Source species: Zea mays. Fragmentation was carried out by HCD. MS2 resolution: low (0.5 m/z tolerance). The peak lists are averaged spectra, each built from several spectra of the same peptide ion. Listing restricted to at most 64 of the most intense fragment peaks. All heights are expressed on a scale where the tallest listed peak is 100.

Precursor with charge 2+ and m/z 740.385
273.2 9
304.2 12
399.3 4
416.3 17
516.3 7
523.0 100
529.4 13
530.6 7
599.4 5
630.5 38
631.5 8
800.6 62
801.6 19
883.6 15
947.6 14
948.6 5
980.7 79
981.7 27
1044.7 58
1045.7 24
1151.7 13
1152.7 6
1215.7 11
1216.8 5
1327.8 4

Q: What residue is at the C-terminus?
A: That is arginine (R).

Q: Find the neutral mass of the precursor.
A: (m/z − 1.00728) × 2 = 1478.755 Da.

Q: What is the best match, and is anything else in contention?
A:
1. YTGNPM[Oxidation]GLTLLQR	confident

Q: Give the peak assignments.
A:
304.2	b3-H2O
399.3	y3-NH3
416.3	y3
516.3	b5-NH3
523.0	y9 2+
529.4	y4
599.4	y11-H2O 2+
630.5	y5
631.5	y5 isotope
800.6	y7
801.6	y7 isotope
947.6	y8
948.6	y8 isotope
1044.7	y9
1045.7	y9 isotope
1215.7	y11
1216.8	y11 isotope